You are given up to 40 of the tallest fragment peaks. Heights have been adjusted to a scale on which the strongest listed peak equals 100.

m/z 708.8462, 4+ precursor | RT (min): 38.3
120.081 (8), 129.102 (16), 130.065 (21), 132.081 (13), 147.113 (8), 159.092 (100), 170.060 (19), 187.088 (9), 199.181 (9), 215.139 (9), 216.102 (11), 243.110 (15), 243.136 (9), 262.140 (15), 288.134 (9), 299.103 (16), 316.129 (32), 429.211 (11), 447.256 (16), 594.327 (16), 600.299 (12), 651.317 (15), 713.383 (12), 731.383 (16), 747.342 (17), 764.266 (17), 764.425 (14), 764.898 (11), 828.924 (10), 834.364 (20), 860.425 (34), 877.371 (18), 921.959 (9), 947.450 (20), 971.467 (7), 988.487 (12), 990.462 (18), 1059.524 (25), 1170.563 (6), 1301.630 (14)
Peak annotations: 147.113 y1 +K | 262.140 y2 +D | 447.256 y4 +GK | 594.327 y5 +F | 731.383 y6 +H | 860.425 y7 +E | 988.487 y8 +Q | 1059.524 y9 +A | 1301.630 y11 +NQ | 651.317 y11^2 | 828.924 y14^2 +ELL | 921.959 y15^2 +W | 877.371 b8 | 990.462 b9 +I | 129.102 y1-H2O | 713.383 y6-H2O | 971.467 y8-NH3 | 1170.563 y10-NH3 | 316.129 b6-H2O^2 | 215.139 int(EL-CO) | 243.110 int(NQ) | 243.136 int(EL) | 429.211 int(IWE) | 120.081 F immonium | 159.092 W immonium
First choice: [Carbamyl]-SM[Oxidation]GGKEDLIWELLNQAQEHFGKDK
Estimated probability: 0.75
Alternative assignments: none found
Measured neutral mass: 2831.356 Da

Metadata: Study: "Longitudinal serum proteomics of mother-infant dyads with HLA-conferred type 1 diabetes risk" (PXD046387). In terms of species, the sample is from Homo sapiens. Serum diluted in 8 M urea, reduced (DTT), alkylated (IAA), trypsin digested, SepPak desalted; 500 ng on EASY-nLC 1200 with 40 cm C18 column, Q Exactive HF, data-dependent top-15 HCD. Sample details: material: serum; clinical group: HLA-conferred type 1 diabetes risk. Digestion was done with trypsin. The peptide ions were fragmented by HCD; the mass spectrometer was Q Exactive HF.